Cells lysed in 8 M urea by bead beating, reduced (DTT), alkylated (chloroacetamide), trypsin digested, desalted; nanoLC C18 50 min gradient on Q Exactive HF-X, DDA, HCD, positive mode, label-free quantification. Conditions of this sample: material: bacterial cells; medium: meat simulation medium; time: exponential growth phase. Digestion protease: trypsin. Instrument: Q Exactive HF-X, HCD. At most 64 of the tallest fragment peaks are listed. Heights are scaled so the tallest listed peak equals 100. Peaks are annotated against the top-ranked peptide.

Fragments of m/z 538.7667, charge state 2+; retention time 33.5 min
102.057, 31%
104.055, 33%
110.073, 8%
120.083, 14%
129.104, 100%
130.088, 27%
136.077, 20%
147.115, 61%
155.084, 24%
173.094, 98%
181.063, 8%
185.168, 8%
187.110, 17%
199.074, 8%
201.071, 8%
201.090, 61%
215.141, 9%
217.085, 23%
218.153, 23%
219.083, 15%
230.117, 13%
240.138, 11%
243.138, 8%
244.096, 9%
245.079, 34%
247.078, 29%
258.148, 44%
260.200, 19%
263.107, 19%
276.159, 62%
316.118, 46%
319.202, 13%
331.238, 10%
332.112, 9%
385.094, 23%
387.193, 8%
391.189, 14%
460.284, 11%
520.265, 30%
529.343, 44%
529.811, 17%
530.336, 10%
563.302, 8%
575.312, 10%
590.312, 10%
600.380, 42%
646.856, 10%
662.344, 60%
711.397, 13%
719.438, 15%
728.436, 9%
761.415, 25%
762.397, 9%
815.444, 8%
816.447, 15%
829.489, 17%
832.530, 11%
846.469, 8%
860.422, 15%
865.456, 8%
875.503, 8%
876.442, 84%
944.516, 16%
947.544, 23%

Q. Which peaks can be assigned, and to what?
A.
129.104 → y1-H2O
173.094 → a2
876.442 → y8
147.115 → y1
201.090 → b2
662.344 → y6
316.118 → b3
102.057 → Imm-E
130.088 → y1-NH3
761.415 → y7
218.153 → y2
460.284 → y4
331.238 → y3
575.312 → y5
332.112 → internal-SDE

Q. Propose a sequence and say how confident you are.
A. AEDVSDELAK
Certainty: near certain
Probably co-isolated: MDTQAPLTAK, charge 2, m/z 538.28; its peaks: b2 247.078, y3 319.202, y5 529.343, y6 600.380, y7 728.436, y8 829.489, y9 944.516